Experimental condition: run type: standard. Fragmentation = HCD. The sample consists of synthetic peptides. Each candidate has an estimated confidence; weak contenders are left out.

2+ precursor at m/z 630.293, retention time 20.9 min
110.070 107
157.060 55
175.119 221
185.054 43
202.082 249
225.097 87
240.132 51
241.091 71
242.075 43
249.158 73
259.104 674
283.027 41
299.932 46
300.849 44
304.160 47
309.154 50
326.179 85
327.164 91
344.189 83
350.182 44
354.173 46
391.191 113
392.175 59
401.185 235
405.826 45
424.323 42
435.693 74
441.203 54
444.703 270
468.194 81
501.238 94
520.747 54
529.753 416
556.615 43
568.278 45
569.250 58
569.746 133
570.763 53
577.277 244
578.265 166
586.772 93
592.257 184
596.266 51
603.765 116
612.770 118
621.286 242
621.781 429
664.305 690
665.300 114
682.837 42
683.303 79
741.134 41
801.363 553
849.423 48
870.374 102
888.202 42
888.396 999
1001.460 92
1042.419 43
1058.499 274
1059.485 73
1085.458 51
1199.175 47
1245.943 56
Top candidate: SNGLSHSWSER
How sure: 99%
Modifications: none
Share of listed intensity explained: 78%
Cleavages seen: 10 of 10
Observed mass: 1258.571 Da
Annotation:
* 110.07 = imm(H)
* 175.12 = y1
* 185.05 = b2-NH3
* 202.08 = b2
* 225.10 = internal SH
* 241.09 = b3-H2O
* 242.08 = b3-NH3
* 259.10 = b3
* 304.16 = y2
* 354.17 = b4-H2O
* 391.19 = y3
* 392.18 = y6-H2O²⁺
* 401.19 = y6²⁺
* 435.69 = y7-H2O²⁺
* 441.20 = b5-H2O
* 444.70 = y7²⁺
* 501.24 = y8²⁺
* 520.75 = y9-H2O²⁺
* 529.75 = y9²⁺
* 577.28 = y4
* 578.27 = b6-H2O
* 586.77 = y10²⁺
* 621.29 = prec-H2O²⁺
* 621.78 = prec-NH3²⁺
* 664.31 = y5
* 665.30 = b7-H2O
* 683.30 = b7
* 801.36 = y6
* 870.37 = y7-H2O
* 888.40 = y7
* 1001.46 = y8
* 1058.50 = y9
* 1085.46 = b10